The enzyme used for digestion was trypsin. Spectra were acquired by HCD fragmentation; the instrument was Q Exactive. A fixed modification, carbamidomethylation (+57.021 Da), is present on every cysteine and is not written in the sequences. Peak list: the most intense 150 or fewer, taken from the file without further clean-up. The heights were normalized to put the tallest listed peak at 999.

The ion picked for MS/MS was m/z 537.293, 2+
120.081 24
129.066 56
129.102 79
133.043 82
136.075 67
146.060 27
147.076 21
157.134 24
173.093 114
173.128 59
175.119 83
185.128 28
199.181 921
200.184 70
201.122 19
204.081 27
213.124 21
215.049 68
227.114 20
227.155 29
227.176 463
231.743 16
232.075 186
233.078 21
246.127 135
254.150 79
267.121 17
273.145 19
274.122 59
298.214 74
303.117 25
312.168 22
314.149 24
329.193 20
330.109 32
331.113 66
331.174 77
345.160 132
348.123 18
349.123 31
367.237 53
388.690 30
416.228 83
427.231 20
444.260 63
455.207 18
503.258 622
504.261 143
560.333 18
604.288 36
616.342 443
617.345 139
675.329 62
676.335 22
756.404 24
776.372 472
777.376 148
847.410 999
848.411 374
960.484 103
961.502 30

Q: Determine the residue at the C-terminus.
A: G, glycine.

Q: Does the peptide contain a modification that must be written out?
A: No, there is none to report.

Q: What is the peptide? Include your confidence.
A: LLACISSRPG - 99%

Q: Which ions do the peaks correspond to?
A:
ion	m/z
y_8	847.410
a_2	199.181
y_5	503.258
y_7	776.372
b_2	227.176
y_6	616.342
y_8 iso1	848.411
internal AC	232.075
y_7 iso1	777.376
y_5 iso1	504.261
y_6 iso1	617.345
internal CI-CO	246.127
internal LAC	345.160
y_2	173.093
y_4	416.228
imm. C(cam)	133.043
internal SSR	331.174
b_3	298.214
a_2 iso1	200.184
internal ISSR	444.260
internal IS-CO	173.128
internal CI	274.122
y_7²⁺	388.690
internal LA	185.128
internal AC-CO	204.081
internal LA-CO	157.134
y_3-NH3	312.168
internal AC iso1	233.078
y_3	329.193
internal IS	201.122

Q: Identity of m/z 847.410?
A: The peak at m/z 847.410 comes from y_8, that is, the last 8 residues (ACISSRPG), charge 1+.

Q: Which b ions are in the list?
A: b2 and b3.

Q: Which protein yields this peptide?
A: Small ribosomal subunit protein eS8z (RPS8A, Q93VG5), residues 182 to 191; the same sequence is also encoded elsewhere (other genes: 1).